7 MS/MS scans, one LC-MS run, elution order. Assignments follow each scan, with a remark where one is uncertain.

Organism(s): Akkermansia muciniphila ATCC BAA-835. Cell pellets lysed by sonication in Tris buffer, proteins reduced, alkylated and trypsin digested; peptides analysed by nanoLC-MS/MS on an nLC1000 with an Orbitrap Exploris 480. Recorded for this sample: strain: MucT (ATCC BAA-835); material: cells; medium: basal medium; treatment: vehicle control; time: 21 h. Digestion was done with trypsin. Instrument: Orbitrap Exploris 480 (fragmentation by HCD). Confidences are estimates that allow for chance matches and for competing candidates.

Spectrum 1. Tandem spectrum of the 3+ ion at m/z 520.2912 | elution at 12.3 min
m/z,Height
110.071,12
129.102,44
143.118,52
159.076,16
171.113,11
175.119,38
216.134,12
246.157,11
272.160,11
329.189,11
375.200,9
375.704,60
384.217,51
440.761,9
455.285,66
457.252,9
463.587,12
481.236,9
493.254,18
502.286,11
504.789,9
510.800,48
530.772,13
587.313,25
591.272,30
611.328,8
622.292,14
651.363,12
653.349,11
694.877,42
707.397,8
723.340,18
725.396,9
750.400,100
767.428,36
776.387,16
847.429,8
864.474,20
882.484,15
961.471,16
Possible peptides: {"GISKLVNAGKTDEAR": "near certain, 99%"}
Theoretical neutral mass: 1557.8475 Da
Explained intensity: 33%
Organism: Akkermansia muciniphila
Ion assignments:
y1	175.119
y2	246.157
y3	375.200
y5	591.272
y7	776.387
y8	847.429
y9	961.471
y9^2	481.236
y10^2	530.772
y11^2	587.313
y12^2	651.363
y13^2	694.877
y13^3	463.587
b2	171.113
a2	143.118

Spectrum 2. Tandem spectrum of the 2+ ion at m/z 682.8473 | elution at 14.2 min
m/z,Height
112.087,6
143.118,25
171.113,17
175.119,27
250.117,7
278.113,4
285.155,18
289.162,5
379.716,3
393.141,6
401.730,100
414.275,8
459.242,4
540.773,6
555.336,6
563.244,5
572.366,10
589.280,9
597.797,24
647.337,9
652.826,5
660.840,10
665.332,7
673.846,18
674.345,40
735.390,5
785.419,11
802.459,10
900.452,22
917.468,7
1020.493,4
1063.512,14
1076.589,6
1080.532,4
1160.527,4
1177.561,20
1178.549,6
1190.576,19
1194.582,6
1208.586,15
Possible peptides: {"AVNYDTEQLRR": "near certain, 99%"}
Theoretical neutral mass: 1363.6844 Da
Explained intensity: 75%
Organism: Akkermansia muciniphila
Ion assignments:
y1	175.119
y4	572.366
y6	802.459
y6^2	401.730
y7^2	459.242
y8	1080.532
y8^2	540.773
y9	1194.582
y9^2	597.797
b2	171.113
b3	285.155
b5	563.244
b10	1190.576
y4-17	555.336
y6-17	785.419
y7-17	900.452
y8-17	1063.512
y9-17	1177.561
y9-17^2	589.280
a2	143.118
precursor-18^2	673.846
NY-28 internal	250.117
NY internal	278.113
NYD internal	393.141
immonium R-17	112.087

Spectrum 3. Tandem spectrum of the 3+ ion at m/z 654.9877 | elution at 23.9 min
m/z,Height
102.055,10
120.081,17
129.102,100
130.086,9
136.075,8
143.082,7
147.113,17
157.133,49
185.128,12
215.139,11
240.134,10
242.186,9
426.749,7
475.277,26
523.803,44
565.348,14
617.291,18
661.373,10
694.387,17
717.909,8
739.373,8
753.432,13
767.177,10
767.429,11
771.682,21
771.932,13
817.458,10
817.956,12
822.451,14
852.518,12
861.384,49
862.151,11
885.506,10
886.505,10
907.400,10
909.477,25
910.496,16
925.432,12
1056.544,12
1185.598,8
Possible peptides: {"LKDEYEEFSQEYRVK": "near certain, 99%"}
Theoretical neutral mass: 1961.9371 Da
Explained intensity: 51%
Organism: Akkermansia muciniphila
Ion assignments:
y1	147.113
y4	565.348
y5	694.387
y6	822.451
y7	909.477
y8	1056.544
y9	1185.598
y13^2	861.384
y14^2	925.432
y14^3	617.291
b2	242.186
b7	907.400
y1-18	129.102
y1-17	130.086
immonium E	102.055
immonium F	120.081
immonium Y	136.075

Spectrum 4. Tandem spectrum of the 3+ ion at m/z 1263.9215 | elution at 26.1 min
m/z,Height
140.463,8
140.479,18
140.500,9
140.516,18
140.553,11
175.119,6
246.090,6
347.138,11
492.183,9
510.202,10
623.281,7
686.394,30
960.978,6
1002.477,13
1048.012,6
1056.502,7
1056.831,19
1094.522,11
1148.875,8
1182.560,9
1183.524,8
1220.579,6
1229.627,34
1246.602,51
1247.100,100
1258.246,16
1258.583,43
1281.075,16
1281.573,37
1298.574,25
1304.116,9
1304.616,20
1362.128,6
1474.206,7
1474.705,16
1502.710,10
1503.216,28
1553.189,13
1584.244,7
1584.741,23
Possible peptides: {"MNTYIYGPKDDPYHSSPHWRDPYPADQAAQIR": "very likely, 90%"}
Theoretical neutral mass: 3788.7430 Da
Explained intensity: 75%
Organism: Akkermansia muciniphila
Ion assignments:
y1	175.119
y6	686.394
y11	1229.627
y16^2	960.978
y18^2	1048.012
y21^2	1246.602
y22^2	1304.116
y25^2	1474.206
y26^2	1502.710
y27^2	1584.244
b2	246.090
b3	347.138
b4	510.202
b5	623.281
b11	1298.574
b21^2	1281.075
precursor-17^3	1258.246
y21^2 13C	1247.100
precursor-17^3 13C	1258.583
b21^2 13C	1281.573
y22^2 13C	1304.616
y25^2 13C	1474.705
y26^2 13C	1503.216
y27^2 13C	1584.741

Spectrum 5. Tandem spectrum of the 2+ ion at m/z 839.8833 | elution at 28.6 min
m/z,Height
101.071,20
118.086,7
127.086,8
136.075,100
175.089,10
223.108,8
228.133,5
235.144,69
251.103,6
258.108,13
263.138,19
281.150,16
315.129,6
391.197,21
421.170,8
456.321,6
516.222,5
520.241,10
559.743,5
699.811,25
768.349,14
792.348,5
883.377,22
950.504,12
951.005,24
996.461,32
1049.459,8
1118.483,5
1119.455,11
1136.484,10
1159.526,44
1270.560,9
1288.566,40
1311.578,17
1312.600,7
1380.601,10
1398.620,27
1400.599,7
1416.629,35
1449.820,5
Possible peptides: {"YVQEYLDREDSYV": "near certain, 99%"}
Theoretical neutral mass: 1677.7522 Da
Explained intensity: 81%
Organism: Akkermansia muciniphila
Ion assignments:
y1	118.086
y2	281.150
y6	768.349
y7	883.377
y8	996.461
y9	1159.526
y10	1288.566
y11	1416.629
b2	263.138
b3	391.197
b4	520.241
b10	1311.578
b11	1398.620
b11^2	699.811
y10-18	1270.560
b11-18	1380.601
a2	235.144
SY-28 internal	223.108
VQ internal	228.133
SY internal	251.103
QE internal	258.108
QEY internal	421.170
immonium Q	101.071
immonium Y	136.075

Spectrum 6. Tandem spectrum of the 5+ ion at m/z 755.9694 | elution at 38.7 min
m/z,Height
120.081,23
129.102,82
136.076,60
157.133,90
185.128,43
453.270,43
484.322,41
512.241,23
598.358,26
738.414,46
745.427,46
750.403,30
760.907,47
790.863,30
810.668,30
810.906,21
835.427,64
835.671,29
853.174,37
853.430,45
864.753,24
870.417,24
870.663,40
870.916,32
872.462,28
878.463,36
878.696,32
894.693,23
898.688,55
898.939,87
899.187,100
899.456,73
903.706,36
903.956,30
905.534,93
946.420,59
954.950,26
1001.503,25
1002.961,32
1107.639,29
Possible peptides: {"ALLAEHQYTSAYDYLKTAEEGYEKEGMAEPLVR": "toss-up, 60%", "something else": "toss-up, 40%"}
Ion assignments:
y4	484.322
y8	872.462
y9	1001.503
y17^2	954.950
b2	185.128
b15^2	870.417
a2	157.133
immonium Y	136.076
b15^2 13C	870.916

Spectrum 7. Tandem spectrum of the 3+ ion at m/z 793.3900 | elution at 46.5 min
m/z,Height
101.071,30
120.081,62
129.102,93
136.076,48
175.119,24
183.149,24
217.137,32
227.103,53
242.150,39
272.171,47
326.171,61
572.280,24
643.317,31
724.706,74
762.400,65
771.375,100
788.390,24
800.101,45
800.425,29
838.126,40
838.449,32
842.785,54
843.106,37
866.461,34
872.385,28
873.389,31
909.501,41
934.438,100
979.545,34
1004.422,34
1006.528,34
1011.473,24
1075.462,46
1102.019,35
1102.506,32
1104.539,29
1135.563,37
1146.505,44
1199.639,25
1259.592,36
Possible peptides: {"AVALQIEDMMTAGIYGAANGEPR": "very likely, 90%"}
Theoretical neutral mass: 2377.1406 Da
Explained intensity: 30%
Organism: Akkermansia muciniphila
Ion assignments:
y1	175.119
y2	272.171
y5	572.280
y6	643.317
y8	771.375
y9	934.438
y11	1104.539
b3	242.150
y13-17	1259.592
immonium Q	101.071
immonium Y	136.076